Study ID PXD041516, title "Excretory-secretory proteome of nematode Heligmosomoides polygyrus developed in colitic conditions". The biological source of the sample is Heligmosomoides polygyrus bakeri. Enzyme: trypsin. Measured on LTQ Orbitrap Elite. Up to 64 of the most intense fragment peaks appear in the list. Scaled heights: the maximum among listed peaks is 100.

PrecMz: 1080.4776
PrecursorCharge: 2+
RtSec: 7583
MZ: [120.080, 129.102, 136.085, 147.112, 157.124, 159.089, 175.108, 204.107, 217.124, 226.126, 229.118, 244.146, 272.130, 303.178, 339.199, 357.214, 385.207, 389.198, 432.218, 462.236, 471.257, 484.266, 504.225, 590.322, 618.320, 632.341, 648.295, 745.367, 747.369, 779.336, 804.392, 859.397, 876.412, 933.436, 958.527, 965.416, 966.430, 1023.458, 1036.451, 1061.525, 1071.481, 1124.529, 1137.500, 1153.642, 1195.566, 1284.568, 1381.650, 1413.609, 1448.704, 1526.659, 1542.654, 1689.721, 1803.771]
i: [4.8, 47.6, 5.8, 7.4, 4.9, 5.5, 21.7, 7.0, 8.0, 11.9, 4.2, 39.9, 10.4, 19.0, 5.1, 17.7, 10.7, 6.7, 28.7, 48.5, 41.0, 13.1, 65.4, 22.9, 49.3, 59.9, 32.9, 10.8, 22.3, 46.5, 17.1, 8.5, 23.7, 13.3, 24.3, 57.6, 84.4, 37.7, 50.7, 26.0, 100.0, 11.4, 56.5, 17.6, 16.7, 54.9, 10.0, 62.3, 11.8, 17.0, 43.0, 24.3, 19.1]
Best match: IDKNFEEFTAWMTDEQR 90%
PTMs: none | Chemical formula: C95H138N24O32S | Error: -10.3 ppm | Explained intensity: 61% | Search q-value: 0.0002 | Organism: Heligmosomoides polygyrus | Termini: one end was not made by the enzyme | Stretches of unproven order: I1-D2, T13-D14, Q16-R17
What each peak is: 120.080: imm F, 159.089: imm W, 229.118: b2, 303.178: y2, 339.199: b3-H2O, 357.214: b3, 432.218: y3, 471.257: b4, 618.320: b5, 648.295: y5, 747.369: b6, 779.336: y6, 876.412: b7, 965.416: y7, 966.430: y15(2+), 1036.451: y8, 1071.481: precursor-H2O(2+), 1124.529: b9, 1137.500: y9, 1195.566: b10, 1284.568: y10, 1381.650: b11, 1413.609: y11, 1542.654: y12, 1689.721: y13, 1803.771: y14